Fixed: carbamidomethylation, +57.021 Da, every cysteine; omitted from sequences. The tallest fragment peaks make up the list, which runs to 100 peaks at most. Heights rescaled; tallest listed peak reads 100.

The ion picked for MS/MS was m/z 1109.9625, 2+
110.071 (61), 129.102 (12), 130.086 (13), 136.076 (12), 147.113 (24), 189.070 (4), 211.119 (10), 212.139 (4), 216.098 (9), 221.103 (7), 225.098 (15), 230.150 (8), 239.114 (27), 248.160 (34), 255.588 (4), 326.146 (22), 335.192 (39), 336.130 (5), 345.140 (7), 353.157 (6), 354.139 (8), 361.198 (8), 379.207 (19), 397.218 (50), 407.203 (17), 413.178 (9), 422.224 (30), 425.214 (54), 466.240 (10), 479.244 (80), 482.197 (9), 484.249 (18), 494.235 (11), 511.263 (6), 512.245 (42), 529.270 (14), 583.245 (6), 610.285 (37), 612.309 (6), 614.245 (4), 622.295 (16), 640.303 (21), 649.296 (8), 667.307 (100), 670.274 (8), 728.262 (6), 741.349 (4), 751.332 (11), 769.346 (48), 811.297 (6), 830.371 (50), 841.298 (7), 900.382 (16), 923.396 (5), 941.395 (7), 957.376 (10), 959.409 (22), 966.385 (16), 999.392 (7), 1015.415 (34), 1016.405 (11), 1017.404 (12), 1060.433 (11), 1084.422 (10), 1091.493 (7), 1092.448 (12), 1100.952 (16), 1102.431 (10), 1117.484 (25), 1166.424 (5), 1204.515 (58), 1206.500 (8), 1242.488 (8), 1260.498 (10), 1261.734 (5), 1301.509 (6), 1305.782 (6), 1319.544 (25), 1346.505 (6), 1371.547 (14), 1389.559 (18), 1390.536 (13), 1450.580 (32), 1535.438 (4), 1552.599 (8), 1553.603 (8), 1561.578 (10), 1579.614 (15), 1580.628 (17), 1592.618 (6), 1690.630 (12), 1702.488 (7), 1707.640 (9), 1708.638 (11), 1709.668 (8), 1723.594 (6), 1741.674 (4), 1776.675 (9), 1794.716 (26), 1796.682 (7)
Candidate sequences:
1. VSTHSQEMDSGTEYGMGSSTK (confidence 0.99)
Elemental formula: C88H139N25O38S2 | Theoretical neutral mass: 2217.9154 Da | Precursor error: -2.2 ppm | Explained intensity: 79% | Cleavages seen: 18 of 20 | Protein's organism: Homo sapiens | Neutral mass: 2217.910 Da | Stretches of unproven order: S2-T3, G11-T12
Fragment ions: y(1) = 147.113; y(2) = 248.160; y(3) = 335.192; y(4) = 422.224; y(5) = 479.244; y(6) = 610.285; y(7) = 667.307; y(8) = 830.371; y(9) = 959.409; y(11) = 1117.484; y(12) = 1204.515; y(13) = 1319.544; y(14) = 1450.580; y(15) = 1579.614; y(17) = 1794.716; y(18)^2 = 966.385; y(20)^2 = 1060.433; b(4) = 425.214; b(5) = 512.245; b(6) = 640.303; b(7) = 769.346; b(8) = 900.382; b(9) = 1015.415; b(13) = 1389.559; y(1)-H2O = 129.102; y(1)-NH3 = 130.086; y(2)-H2O = 230.150; y(7)-H2O = 649.296; y(9)-H2O = 941.395; y(18)-H2O^2 = 957.376; b(4)-H2O = 407.203; b(5)-H2O = 494.235; b(6)-H2O = 622.295; b(7)-H2O = 751.332; b(10)-H2O = 1084.422; b(13)-H2O = 1371.547; b(15)-NH3 = 1592.618; a(4) = 397.218; a(5) = 484.249; a(6) = 612.309; a(7) = 741.349; precursor-H2O^2 = 1100.952; internal-GM = 189.070; internal-TH-CO = 211.119; internal-SQ = 216.098; internal-TH-H2O = 221.103; internal-HS = 225.098; internal-TH = 239.114; internal-STH = 326.146; internal-SQE = 345.140; internal-HSQ = 353.157; internal-STHS = 413.178; internal-HSQE = 482.197; imm. H = 110.071; imm. Y = 136.076; y(15) isotope = 1580.628

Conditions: Sample origin: Homo sapiens. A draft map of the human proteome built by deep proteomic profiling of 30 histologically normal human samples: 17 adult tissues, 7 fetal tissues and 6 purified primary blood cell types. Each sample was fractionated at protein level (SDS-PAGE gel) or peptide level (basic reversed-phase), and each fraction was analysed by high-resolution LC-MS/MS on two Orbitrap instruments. The sample: clinical group: histologically normal; time: adult; material: testis; extract: basic reversed-phase peptide fractionation; method: basic reversed-phase fractionation, LTQ Orbitrap Elite; fraction: 18. The enzyme used for digestion was trypsin. Fragment ions were generated by HCD.